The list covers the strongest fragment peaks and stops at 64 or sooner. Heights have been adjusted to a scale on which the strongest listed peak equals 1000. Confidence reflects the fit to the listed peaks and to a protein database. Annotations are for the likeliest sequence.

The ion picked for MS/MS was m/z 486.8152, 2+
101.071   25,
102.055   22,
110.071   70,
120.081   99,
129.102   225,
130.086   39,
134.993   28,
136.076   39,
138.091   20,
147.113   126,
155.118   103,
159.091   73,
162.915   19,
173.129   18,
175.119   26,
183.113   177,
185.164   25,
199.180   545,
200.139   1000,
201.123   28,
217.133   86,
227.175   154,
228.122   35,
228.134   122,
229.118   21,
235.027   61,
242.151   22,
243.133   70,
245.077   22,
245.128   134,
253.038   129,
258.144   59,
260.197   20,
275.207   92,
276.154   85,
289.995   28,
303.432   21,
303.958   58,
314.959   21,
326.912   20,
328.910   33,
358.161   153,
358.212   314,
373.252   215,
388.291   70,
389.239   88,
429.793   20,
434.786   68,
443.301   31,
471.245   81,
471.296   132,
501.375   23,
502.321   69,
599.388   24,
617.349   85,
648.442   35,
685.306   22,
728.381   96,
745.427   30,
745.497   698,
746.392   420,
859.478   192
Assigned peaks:
y1 +K 147.113
y2 +K 275.207
y3 +I 388.291
y4 +L 501.375
y5 +F 648.442
y6 +P 745.497
y6++ 373.252
y7++ +L 429.793
b2 +NL 228.134
y1-H2O 129.102
y1-NH3 130.086
a2 200.139
int(LPF) 358.212
int(LPFL) 471.296
int(PFLIK) 599.388
immonium F 120.081
Suggested sequence: NLPFLIKK
Posterior probability: 0.99
Also possible: none close
Modifications: none; Molecular formula: C48H81N11O10; Theoretical neutral mass: 971.6168 Da; Precursor mass error: -1.0 ppm; Intensity explained: 47%; Cleavages seen: 7 of 7; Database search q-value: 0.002; Source protein: Protein PAT1 homolog 1 (Patl1, Q3TC46); Protein positions: 619-626; Species: Mus musculus; Precursor neutral mass: 971.616 Da; Stretches of unproven order: none

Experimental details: Material from Mus musculus was analysed. Sample conditions: strain: mHippoE-2; material: hippocampal cell line lysate; extract: RNA pulldown, streptavidin-agarose, biotin elution. The protein sample was treated with trypsin for digestion. Instrument: Q Exactive HF.